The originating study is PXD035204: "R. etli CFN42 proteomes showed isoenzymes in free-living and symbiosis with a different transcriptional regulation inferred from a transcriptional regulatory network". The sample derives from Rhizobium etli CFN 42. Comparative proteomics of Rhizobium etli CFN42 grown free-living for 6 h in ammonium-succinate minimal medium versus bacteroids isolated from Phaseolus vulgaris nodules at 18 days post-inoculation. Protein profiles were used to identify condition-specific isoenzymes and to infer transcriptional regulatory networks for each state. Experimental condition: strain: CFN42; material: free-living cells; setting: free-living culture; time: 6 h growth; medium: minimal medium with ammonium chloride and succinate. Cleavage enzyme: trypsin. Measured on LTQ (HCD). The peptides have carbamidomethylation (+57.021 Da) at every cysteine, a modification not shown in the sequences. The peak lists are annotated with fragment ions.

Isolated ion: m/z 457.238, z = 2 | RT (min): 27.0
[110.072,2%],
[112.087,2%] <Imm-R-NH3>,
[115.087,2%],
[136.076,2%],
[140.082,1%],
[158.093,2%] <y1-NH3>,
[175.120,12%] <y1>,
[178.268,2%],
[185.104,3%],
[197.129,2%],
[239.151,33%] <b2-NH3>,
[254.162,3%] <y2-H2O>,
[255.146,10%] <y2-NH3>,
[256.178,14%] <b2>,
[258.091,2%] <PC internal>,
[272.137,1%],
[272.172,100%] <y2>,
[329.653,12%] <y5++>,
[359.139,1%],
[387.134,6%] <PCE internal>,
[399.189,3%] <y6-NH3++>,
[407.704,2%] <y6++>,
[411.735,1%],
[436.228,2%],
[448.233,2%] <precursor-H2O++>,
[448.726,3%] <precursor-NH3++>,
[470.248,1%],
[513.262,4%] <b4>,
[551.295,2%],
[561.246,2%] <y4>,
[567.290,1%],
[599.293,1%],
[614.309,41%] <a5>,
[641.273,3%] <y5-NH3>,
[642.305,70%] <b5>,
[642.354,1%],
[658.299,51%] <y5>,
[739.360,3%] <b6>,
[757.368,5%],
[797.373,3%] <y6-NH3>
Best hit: VRPCEPR
Match probability: 99%
Molecular formula: C37H64N14O11S
Monoisotopic mass: 912.4600 Da
Matched intensity: 93%
Bond coverage: 6 of 6
Measured neutral mass: 912.461 Da